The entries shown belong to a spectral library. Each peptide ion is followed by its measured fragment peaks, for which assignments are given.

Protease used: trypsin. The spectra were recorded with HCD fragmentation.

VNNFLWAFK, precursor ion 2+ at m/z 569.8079
	mz:120.081; height:100; id:immonium F
	mz:129.102; height:61; id:y1-H2O+
	mz:130.086; height:22; id:y1-NH3+
	mz:136.076; height:51
	mz:147.113; height:47; id:y1+
	mz:159.092; height:24; id:immonium W
	mz:166.087; height:13
	mz:169.098; height:33
	mz:175.120; height:13
	mz:186.125; height:24; id:a2+
	mz:197.092; height:21; id:b2-NH3+
	mz:199.181; height:11
	mz:214.119; height:51; id:b2+
	mz:233.166; height:18
	mz:258.123; height:10; id:int(WA)
	mz:260.196; height:10
	mz:294.181; height:61; id:y2+
	mz:328.160; height:12; id:b3+
	mz:365.221; height:53; id:y3+
	mz:375.202; height:23; id:int(NFL)
	mz:413.185; height:15
	mz:422.152; height:12
	mz:447.241; height:11; id:int(FLW)
	mz:551.300; height:78; id:y4+
	mz:552.313; height:13
	mz:664.384; height:41; id:y5+
	mz:811.453; height:17; id:y6+
	mz:925.496; height:39; id:y7+
	mz:1039.539; height:33; id:y8+
	mz:1040.530; height:15
Probability: 99%